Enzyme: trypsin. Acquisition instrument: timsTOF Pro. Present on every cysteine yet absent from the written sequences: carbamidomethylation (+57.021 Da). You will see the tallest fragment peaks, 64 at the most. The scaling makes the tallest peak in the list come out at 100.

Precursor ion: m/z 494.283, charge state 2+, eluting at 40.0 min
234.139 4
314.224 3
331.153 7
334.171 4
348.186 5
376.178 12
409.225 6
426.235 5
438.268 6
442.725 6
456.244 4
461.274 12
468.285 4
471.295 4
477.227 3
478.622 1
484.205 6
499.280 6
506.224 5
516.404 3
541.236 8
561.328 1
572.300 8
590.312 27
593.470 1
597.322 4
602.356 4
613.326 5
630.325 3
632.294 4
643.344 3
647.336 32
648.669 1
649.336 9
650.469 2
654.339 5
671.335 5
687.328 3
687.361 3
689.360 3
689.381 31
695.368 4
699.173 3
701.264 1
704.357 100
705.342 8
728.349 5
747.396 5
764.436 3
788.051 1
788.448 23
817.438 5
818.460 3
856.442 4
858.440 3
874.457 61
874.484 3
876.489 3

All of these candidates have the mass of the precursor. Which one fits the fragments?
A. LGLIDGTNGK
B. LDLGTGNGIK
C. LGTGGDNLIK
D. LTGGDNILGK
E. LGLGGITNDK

Best fit: E
In terms of matched b and y ions, the counts are 4 for A, 3 for B, 5 for C, 2 for D and 8 for E.

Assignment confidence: 0.90
Fragment ions: 376.18 [y3]; 409.23 [y8^2]; 477.23 [y4]; 572.30 [y5-H2O]; 590.31 [y5]; 647.34 [y6]; 687.33 [y7-NH3]; 704.36 [y7]; 817.44 [y8]; 856.44 [y9-H2O]; 874.46 [y9]